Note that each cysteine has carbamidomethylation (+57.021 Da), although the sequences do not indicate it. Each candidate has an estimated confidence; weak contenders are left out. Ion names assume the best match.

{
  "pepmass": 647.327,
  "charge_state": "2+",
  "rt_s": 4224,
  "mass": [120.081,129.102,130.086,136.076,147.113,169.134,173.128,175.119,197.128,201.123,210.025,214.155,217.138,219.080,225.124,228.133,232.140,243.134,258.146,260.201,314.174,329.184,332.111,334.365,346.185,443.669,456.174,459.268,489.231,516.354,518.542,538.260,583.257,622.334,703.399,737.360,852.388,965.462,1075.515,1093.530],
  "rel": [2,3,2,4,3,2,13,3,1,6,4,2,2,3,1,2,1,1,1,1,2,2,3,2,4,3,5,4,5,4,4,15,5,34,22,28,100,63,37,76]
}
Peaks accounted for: y1 +R (175.119) | y2 +G (232.140) | y3 +N (346.185) | y4 +L (459.268) | y5 +Y (622.334) | y6 +D (737.360) | y7 +D (852.388) | y8 +L (965.462) | y9 +Q (1093.530) | b2 +TV (201.123) | b3 +Q (329.184) | y9-H2O (1075.515) | y9-H2O++ (538.260) | a2 (173.128) | int(VQ) (228.133) | Imm-Y (136.076)
Rank 1: TVQLDDYLNGR, probability 99%
PTMs: none
Molecular formula: C55H88N16O20
Bond coverage: 9 of 10
Peptide ends: one end was not made by the enzyme
Residues whose order the peaks leave open: T1-V2

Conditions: Organism(s): Homo sapiens. Conditions of this sample: clinical group: ovarian cancer metastasis; extract: ECM enrichment, urea solubilization, trypsin digest. The peptides result from digestion with trypsin. Instrument: Q Exactive.